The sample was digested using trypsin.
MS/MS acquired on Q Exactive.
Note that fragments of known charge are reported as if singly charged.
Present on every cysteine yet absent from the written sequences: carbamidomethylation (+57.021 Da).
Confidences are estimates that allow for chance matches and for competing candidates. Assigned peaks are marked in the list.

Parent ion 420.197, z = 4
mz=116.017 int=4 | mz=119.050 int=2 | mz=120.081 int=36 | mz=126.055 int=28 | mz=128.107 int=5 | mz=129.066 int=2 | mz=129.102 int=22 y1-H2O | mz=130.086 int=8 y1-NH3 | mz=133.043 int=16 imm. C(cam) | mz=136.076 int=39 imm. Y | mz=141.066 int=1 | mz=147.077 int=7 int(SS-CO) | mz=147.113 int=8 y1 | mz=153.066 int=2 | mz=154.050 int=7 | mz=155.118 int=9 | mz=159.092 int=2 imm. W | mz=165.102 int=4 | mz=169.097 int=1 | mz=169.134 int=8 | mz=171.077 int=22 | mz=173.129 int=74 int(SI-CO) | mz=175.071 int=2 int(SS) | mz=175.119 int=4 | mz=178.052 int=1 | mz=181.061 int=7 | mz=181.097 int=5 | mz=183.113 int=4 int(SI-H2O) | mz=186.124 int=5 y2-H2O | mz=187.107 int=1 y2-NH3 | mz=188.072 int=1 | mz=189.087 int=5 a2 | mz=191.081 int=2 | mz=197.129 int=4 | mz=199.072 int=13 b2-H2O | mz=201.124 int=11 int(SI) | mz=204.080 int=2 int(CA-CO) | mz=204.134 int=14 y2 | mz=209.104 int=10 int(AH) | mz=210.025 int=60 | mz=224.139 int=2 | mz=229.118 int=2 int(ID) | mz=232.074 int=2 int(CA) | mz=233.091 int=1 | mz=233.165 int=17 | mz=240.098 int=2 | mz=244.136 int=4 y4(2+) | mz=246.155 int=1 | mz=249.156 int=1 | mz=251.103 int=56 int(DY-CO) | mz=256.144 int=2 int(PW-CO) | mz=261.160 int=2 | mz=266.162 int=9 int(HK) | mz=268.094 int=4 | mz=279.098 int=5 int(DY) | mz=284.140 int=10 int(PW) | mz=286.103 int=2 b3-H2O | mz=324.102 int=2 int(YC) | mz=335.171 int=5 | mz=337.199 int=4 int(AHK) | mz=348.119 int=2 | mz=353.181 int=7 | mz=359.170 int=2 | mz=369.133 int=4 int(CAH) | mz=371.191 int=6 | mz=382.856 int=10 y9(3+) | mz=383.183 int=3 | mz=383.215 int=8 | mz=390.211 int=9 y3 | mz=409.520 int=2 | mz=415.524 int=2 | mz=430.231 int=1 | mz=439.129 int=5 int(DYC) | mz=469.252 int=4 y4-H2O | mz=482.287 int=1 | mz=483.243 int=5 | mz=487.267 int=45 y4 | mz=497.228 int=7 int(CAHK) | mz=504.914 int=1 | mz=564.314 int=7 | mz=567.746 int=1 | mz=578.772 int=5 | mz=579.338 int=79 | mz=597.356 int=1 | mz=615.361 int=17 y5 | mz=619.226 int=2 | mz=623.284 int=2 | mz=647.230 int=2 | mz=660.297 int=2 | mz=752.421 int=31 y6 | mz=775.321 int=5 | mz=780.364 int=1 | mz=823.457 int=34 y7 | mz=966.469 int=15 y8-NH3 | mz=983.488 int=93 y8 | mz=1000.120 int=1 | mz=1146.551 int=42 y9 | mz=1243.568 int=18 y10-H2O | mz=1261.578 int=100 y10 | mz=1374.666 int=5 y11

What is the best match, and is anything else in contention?
1. ESSIDYCAHKPWGK	secure, 99%